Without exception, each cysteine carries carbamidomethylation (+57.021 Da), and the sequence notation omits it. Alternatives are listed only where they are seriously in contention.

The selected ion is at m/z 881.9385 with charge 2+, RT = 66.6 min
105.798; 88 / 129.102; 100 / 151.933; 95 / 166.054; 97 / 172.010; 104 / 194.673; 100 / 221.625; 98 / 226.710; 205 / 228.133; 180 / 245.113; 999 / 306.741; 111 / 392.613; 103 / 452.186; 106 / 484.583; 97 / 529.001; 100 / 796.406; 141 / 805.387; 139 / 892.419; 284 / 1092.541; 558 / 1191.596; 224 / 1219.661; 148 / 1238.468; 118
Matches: {"GLGESQVSLSSDVDELK": 0.90}
Precursor error: -0.4 ppm
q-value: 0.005
Measured neutral mass: 1761.862 Da
Order taken from the database: G1-G3, E4-Q6, S8-L9, S11-K17
Fragment assignments:
- y10, 1092.541
- y8, 892.419
- y11, 1191.596
- b3, 228.133
- y7, 805.387
- y1-H2O, 129.102

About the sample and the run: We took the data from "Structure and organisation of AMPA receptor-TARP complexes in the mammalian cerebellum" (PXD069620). Organism of origin: Sus scrofa domesticus. Sample details: material: cerebellar synaptosome AMPA receptor complexes; treatment: GluA4 nanobody (Nb74) pull-down. The digestion used trypsin. For these measurements the instrument was Q Exactive Plus and fragmentation was done by HCD.